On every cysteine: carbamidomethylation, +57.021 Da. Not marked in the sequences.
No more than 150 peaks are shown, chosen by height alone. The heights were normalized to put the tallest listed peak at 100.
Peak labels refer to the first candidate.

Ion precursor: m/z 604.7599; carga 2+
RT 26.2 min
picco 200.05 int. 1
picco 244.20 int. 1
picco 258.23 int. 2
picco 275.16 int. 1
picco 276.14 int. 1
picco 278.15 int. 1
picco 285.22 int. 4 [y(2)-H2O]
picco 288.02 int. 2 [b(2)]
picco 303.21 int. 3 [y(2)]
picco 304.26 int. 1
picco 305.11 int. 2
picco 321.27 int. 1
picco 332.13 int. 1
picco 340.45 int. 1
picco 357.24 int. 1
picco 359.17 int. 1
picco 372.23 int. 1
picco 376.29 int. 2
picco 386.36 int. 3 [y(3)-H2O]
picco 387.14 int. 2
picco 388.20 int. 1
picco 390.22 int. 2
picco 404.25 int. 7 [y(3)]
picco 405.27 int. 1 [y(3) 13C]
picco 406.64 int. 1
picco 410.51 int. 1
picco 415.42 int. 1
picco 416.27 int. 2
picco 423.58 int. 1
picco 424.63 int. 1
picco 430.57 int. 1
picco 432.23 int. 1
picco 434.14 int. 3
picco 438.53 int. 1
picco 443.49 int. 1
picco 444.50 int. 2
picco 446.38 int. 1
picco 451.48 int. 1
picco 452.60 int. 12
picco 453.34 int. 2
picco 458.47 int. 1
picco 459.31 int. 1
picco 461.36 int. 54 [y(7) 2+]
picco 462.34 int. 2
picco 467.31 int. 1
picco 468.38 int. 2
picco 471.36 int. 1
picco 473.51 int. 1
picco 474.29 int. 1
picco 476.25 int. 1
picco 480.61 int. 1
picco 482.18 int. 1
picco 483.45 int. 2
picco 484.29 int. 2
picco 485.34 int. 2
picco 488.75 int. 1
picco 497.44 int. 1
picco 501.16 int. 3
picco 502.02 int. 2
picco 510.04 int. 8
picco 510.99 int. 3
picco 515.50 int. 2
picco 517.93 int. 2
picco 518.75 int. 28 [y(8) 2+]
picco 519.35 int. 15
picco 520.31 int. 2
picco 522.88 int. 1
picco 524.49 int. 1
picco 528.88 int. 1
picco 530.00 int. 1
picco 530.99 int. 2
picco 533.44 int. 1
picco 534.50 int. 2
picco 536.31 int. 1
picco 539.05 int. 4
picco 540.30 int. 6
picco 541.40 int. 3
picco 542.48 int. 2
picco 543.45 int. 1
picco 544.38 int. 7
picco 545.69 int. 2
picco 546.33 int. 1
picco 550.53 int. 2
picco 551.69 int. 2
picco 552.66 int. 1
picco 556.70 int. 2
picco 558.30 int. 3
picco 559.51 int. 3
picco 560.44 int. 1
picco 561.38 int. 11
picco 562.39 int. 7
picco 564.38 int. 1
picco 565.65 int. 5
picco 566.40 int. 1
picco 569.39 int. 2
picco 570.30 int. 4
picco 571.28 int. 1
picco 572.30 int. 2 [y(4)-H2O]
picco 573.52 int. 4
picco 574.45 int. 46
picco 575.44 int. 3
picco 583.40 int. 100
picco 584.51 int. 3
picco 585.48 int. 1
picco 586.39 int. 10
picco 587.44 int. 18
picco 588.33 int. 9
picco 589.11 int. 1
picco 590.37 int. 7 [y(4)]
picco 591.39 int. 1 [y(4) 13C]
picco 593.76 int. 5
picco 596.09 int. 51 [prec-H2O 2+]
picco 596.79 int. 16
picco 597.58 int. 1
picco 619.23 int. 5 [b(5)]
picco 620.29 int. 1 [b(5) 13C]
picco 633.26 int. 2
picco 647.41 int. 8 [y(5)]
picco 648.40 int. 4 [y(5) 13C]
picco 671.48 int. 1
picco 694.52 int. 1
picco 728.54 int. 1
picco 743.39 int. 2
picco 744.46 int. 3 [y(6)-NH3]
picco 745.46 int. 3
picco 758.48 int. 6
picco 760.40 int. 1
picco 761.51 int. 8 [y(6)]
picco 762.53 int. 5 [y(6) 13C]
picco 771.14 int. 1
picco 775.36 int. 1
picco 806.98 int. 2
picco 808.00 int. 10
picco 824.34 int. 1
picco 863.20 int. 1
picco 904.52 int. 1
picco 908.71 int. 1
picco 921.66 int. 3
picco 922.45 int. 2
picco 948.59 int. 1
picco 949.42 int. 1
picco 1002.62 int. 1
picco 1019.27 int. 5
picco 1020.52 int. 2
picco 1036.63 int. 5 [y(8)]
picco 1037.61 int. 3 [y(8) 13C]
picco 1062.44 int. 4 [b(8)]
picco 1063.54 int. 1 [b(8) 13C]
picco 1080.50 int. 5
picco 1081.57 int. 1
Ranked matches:
#1 (carb)-EDCNGWTRK [0.90]
Modified residues: carbamylation on the N-terminus
Elemental formula: C48H73N17O18S
Theoretical neutral mass: 1207.5040 Da
Matched intensity: 31%
Cleavages seen: 8 of 8
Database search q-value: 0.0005
Protein's organism: Bacillus subtilis
Precursor neutral mass: 1207.505 Da

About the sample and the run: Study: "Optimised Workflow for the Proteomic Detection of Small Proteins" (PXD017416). Sample: Bacillus subtilis subsp. subtilis str. 168. The sample: strain: 168 trp+; material: cells; extract: Lys-C digest; method: LTQ Orbitrap Elite, CID. The fragments were produced by CID. Fragment masses are of low resolution, good to about 0.5 m/z.